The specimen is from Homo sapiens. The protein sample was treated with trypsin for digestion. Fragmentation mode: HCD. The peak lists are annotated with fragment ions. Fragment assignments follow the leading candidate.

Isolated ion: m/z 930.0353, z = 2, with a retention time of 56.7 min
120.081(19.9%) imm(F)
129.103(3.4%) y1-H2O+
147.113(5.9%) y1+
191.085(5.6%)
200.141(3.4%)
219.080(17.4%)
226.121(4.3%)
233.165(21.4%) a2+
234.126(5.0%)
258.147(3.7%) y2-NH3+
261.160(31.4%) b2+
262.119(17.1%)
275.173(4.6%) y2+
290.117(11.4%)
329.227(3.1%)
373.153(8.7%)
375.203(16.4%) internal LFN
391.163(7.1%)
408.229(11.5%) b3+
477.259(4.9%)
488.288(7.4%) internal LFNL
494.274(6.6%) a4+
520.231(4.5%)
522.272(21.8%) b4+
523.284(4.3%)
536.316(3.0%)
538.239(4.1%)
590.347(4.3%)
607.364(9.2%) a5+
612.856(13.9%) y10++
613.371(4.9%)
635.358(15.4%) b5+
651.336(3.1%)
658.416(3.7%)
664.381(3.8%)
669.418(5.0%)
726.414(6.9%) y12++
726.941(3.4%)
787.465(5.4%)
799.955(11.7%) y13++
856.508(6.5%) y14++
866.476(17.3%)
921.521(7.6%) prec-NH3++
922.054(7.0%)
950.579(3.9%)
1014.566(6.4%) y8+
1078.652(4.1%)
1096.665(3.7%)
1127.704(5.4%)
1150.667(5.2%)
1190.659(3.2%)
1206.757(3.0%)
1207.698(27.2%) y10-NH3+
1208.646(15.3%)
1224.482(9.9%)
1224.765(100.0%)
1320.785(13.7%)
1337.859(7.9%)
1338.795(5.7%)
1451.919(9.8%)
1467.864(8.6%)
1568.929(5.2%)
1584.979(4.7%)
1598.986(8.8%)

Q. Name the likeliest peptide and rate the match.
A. FLFNLPLNIERNIQK - high

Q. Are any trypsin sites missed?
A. Yes, 1; the enzyme did not cut after R11.

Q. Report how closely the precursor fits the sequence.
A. Theoretical m/z 930.0305; mass error +5.1 ppm.